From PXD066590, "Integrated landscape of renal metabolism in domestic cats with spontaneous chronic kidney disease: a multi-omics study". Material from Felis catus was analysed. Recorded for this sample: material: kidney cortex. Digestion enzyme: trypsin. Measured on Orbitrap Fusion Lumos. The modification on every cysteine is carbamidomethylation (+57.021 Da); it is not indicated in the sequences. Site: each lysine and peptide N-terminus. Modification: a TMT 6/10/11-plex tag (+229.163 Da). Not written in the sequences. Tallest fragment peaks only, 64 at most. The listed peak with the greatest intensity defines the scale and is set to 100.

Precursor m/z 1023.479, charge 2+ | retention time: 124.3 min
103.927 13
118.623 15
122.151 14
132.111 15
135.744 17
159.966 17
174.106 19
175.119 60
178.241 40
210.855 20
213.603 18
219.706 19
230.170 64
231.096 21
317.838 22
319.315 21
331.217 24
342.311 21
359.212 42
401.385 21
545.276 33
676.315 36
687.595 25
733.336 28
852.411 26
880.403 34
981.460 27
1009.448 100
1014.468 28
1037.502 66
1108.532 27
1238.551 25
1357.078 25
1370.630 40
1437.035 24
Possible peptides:
* EGEMGFEPCYTEVLR | 0.99
Modifications: only the fixed ones
Monoisotopic mass: 2044.9437 Da
Bonds covered: 7 of 14
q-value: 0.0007
From protein: nucleoside diphosphate phosphatase (ENTPD5, A0ABI8A8Q8)
Neutral mass: 2044.943 Da
Order not fixed by the main ion series: G2-E3, P8-L14
Peaks accounted for: 175.119 y1, 230.170 cleaved tag, 231.096 internal-TE, 331.217 a1, 359.212 b1, 545.276 b3, 676.315 b4, 733.336 b5, 852.411 a6, 880.403 b6, 1009.448 b7, 1014.468 prec-H2O²⁺, 1037.502 y8, 1370.630 y11